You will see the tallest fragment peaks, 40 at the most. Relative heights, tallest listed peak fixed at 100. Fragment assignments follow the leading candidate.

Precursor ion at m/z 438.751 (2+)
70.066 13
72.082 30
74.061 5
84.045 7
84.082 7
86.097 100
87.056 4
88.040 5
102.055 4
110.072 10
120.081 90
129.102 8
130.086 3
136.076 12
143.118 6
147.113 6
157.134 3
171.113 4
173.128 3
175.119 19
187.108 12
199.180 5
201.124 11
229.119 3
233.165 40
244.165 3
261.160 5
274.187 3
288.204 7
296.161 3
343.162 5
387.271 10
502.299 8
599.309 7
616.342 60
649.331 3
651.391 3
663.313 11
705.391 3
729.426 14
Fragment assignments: {"175.119": "y1 +R", "274.187": "y2 +V", "387.271": "y3 +L", "502.299": "y4 +D", "616.342": "y5 +N", "729.426": "y6 +L", "261.160": "b2 +FL", "599.309": "y5-NH3", "233.165": "a2", "201.124": "int(DL-CO)", "229.119": "int(DL)", "343.162": "int(LND)", "72.082": "imm. V", "86.097": "imm. L/I", "87.056": "imm. N", "88.040": "imm. D", "120.081": "imm. F"}
Candidates:
- FLNDLVR (0.99)
Modifications: none
Chemical formula: C40H65N11O11
Theoretical neutral mass: 875.4865 Da
Share of listed intensity explained: 75%
Cleavages seen: 6 of 6
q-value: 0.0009
Neutral mass: 875.487 Da
Stretches of unproven order: none

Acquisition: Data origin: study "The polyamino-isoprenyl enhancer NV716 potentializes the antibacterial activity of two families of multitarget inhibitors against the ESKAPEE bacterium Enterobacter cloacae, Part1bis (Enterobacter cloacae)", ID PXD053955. Sample origin: Enterobacter cloacae. Experimental condition: strain: ATCC 23355; material: cell lysate; extract: streptavidin enrichment of click-labelled proteins. Protease used: trypsin. Which instrument? Q Exactive Plus. Processing: isotope clusters collapsed and converted to charge 1; other peaks left as measured.